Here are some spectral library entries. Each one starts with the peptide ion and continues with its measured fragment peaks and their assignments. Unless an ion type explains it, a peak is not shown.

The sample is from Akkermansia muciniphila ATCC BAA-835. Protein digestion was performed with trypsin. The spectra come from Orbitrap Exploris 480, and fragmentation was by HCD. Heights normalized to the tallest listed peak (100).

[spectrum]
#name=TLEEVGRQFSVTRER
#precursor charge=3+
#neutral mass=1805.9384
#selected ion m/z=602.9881
# & m/z & Rel. Int. & ion \\
1 & 101.071 & 10 & imm. Q \\
2 & 102.055 & 7 & imm. E \\
3 & 112.087 & 6 & imm. R-NH3 \\
4 & 120.080 & 12 & imm. F \\
5 & 175.119 & 42 & y1 \\
6 & 187.144 & 100 & a2 \\
7 & 215.139 & 30 & b2 \\
8 & 243.135 & 5 & internal LE \\
9 & 286.153 & 6 & y2-H2O \\
10 & 473.224 & 6 & b4 \\
11 & 488.595 & 18 & y12^3+ \\
12 & 531.607 & 11 & y13^3+ \\
13 & 569.304 & 26 & y14^3+ \\
14 & 596.982 & 35 & parent-H2O^3+ \\
15 & 609.822 & 16 & y10-NH3^2+ \\
16 & 618.337 & 14 & y10^2+ \\
17 & 659.353 & 19 & y11-NH3^2+ \\
18 & 667.869 & 14 & y11^2+ \\
19 & 723.877 & 25 & y12-NH3^2+ \\
20 & 732.390 & 27 & y12^2+ \\
21 & 787.912 & 17 & y13-H2O^2+ \\
22 & 788.399 & 86 & y13-NH3^2+ \\
23 & 796.911 & 72 & y13^2+ \\
24 & 816.922 & 20 & b14^2+ \\
25 & 844.946 & 9 & y14-NH3^2+ \\
26 & 853.451 & 8 & y14^2+ \\
P(correct): 99%

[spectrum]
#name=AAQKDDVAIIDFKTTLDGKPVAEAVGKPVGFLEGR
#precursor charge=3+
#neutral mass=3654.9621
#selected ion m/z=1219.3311
# & m/z & Rel. Int. & ion \\
1 & 101.071 & 28 & imm. Q \\
2 & 232.140 & 26 & y2 \\
3 & 271.140 & 25 & b3 \\
4 & 514.260 & 42 & b5 \\
5 & 629.287 & 47 & b6 \\
6 & 728.357 & 61 & b7 \\
7 & 799.393 & 36 & b8 \\
8 & 813.453 & 46 & y16^2+ \\
9 & 874.477 & 100 & y8 \\
10 & 906.017 & 52 & y18^2+ \\
11 & 906.514 & 79 & y18^2+ isotope \\
12 & 912.477 & 50 & b9 \\
13 & 1016.046 & 53 & b19^2+ \\
14 & 1016.544 & 93 & b19^2+ isotope \\
15 & 1025.564 & 31 & b10 \\
16 & 1059.593 & 46 & y10 \\
17 & 1121.114 & 16 & y22^2+ \\
18 & 1121.616 & 29 & y22^2+ isotope \\
19 & 1140.593 & 32 & b11 \\
20 & 1158.665 & 19 & y11 \\
21 & 1213.658 & 69 & parent-NH3^3+ \\
22 & 1229.694 & 21 & y12 \\
23 & 1250.170 & 18 & y24-NH3^2+ \\
24 & 1258.701 & 25 & y24^2+ \\
25 & 1259.202 & 71 & y24^2+ isotope \\
26 & 1316.223 & 19 & y25^2+ \\
27 & 1316.716 & 58 & y25^2+ isotope \\
28 & 1372.767 & 30 & y26^2+ \\
29 & 1373.262 & 78 & y26^2+ isotope \\
30 & 1429.311 & 16 & y27^2+ \\
31 & 1429.798 & 66 & y14 \\
32 & 1464.825 & 19 & y28^2+ \\
33 & 1625.905 & 46 & y16 \\
34 & 1626.909 & 57 & y16 isotope \\
P(correct): 99%